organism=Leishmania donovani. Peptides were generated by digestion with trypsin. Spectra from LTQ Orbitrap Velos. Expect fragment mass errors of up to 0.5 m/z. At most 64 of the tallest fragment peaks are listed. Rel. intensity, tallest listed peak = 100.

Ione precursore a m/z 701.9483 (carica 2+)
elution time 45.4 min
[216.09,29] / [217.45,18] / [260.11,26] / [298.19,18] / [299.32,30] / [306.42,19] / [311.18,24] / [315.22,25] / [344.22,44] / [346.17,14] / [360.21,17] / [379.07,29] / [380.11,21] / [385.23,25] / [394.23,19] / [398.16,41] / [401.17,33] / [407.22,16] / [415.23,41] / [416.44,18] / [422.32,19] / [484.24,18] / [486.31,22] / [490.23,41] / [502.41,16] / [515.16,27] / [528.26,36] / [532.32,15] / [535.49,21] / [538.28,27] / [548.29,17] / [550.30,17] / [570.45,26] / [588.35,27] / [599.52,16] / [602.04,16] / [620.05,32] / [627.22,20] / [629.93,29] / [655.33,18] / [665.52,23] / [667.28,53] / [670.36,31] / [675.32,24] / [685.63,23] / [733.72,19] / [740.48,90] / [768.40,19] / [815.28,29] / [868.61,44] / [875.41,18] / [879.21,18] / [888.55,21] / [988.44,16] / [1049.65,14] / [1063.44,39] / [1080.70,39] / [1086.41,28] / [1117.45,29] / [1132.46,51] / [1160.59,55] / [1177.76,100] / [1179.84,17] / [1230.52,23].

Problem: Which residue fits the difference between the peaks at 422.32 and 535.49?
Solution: Spacing 113.17 -> leucine or isoleucine (L/I), residue mass 113.08.

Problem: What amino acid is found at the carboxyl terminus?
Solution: Lysine, K.

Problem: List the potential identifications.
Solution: KPPVIKPINTPAK 98%

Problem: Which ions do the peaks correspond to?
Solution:
- y11, 1177.76
- y7, 740.48
- y8, 868.61
- y10, 1080.70
- y3, 315.22
- b5, 535.49
- a4, 394.23
- b4, 422.32
- y3-NH3, 298.19

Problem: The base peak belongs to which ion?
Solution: The peak at m/z 1177.76 comes from y11, that is, the last 11 residues (PVIKPINTPAK), charge 1+.

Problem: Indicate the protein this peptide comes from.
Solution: Flagellum targeting protein kharon1, putative (CGC20_19235, A0A3Q8IL75), residues 302 to 314; number of other genes with the same peptide: 1.